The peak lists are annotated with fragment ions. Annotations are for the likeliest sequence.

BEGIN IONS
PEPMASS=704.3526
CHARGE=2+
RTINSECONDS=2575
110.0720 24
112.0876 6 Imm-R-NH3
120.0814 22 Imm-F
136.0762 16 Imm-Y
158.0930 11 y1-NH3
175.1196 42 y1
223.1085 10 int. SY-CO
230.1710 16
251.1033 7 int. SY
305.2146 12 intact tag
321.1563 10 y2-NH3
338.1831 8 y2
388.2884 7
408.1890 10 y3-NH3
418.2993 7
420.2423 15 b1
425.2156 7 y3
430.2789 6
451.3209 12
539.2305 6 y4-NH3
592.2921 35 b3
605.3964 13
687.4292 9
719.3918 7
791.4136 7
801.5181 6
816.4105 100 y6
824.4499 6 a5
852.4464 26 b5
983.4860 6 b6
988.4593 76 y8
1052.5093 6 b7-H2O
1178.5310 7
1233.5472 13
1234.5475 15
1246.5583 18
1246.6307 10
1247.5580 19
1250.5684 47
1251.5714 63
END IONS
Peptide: (+304.21)-DGDLFMSYR
Probability correct: 99%
Lower-ranked matches: n/a
Chemical formula: C56[13C]7H95N13[15N]2O19S
Calculated mass: 1406.6825 Da
Precursor error: +5.8 ppm
Intensity explained: 59%
Bonds covered: 6 of 8
Neutral mass: 1406.691 Da
Order not fixed by the main ion series: G2-D3, L4-F5

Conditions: The sample was sourced from Mus musculus. Conditions of this sample: material: heart tissue; fraction: 31. Enzyme: trypsin. Spectra were acquired by HCD fragmentation; the instrument was Q Exactive HF.